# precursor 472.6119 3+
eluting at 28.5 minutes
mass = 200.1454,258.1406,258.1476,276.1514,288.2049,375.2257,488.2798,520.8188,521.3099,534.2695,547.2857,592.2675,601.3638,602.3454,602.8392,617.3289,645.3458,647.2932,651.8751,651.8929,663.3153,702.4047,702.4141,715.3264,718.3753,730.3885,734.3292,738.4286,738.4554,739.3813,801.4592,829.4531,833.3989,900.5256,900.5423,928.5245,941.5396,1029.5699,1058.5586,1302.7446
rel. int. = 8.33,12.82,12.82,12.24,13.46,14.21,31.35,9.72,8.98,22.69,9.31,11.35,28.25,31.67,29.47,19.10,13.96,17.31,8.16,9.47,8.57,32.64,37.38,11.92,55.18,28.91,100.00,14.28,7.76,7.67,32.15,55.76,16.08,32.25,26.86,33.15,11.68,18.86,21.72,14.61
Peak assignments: 276.1514 y(2), 375.2257 y(3), 941.5396 y(8), 520.8188 y(9)²⁺, 602.3454 y(10)²⁺, 1302.7446 y(11), 651.8751 y(11)²⁺, 521.3099 b(9)²⁺, 258.1476 y(2)-H2O
Proposed peptides:
  IVYVDRPVVVEK | 0.90
Calculated mass: 1414.8184 Da
Precursor mass error: -3.2 ppm
Share of listed intensity explained: 14%
Bond coverage: 6 of 11
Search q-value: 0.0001
Source protein: Articulin (CCNA_00711, A0A0H3C5D9)
Residues: 51-62
Species: Caulobacter vibrioides
Residues the ladder does not order: D5-V9, E11-K12

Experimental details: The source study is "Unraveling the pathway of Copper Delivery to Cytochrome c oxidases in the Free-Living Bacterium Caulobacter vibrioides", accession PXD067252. Biological source: Caulobacter vibrioides NA1000. The enzyme used for digestion was trypsin. The measurements were made on timsTOF Pro.